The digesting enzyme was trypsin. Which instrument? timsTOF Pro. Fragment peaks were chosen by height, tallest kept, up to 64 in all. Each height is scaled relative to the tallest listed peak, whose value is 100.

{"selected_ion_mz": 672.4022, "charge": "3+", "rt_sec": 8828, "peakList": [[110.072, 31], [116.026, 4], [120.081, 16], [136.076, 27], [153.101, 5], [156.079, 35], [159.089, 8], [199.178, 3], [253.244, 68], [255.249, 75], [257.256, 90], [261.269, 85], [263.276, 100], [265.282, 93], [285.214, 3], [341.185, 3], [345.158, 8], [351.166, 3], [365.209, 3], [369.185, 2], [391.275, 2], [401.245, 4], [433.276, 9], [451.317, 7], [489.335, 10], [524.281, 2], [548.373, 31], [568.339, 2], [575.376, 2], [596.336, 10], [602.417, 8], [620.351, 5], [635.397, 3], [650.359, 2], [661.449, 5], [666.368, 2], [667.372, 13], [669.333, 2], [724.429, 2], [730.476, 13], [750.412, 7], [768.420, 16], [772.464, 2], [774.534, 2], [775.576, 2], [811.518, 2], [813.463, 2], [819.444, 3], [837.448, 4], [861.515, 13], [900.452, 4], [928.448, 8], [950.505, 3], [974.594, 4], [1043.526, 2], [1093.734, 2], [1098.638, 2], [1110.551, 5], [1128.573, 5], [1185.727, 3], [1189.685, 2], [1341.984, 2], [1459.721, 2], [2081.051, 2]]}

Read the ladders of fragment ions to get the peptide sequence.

The neutral mass is 2014.185 Da for the 3+ precursor at m/z 672.4022.

The y series is read from the C-terminus and starts from water plus a proton (19.018):
y1 451.317: +432.299 = K(+304.21)
y2 548.373: +97.056 = P
y3 661.449: +113.076 = L/I
y4 774.534: +113.085 = L/I
From the final y ion to the full peptide (MH+): 1240.66 = an open gap

b ions read from the N-terminal end; the starting point is a proton (1.007):
b1 433.276: +432.269 = Q with the terminal +304.21
b2 596.336: +163.060 = Y
b3 667.372: +71.036 = A
b4 768.420: +101.048 = T
b5 928.448: +160.028 = C(+57.02)
b7 1128.573: +200.125 = a gap, perhaps L/I + S, or T + V

From b 1128.573, y 774.534 and the neutral mass: 113.09 = L/I

Sequence with mass gaps: [+304.2071]-QYATC[+57.0215]{200.125}LLLPK[+304.2071]. Any L could be I.

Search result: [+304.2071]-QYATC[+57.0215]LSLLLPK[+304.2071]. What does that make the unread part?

Gap 200.125 -> LS (200.116)
Total: 2014.178 Da calculated, 2014.185 Da from the precursor.

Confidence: 0.99
Assigned peaks: imm(Y) at 136.08, b1+ at 433.28, y1+ at 451.32, y2+ at 548.37, a2+ at 568.34, b2+ at 596.34, b3-NH3+ at 650.36, y3+ at 661.45, b3+ at 667.37, b4-H2O+ at 750.41, b4+ at 768.42, y4+ at 774.53, a5+ at 900.45, b5+ at 928.45, b7-H2O+ at 1110.55, b7+ at 1128.57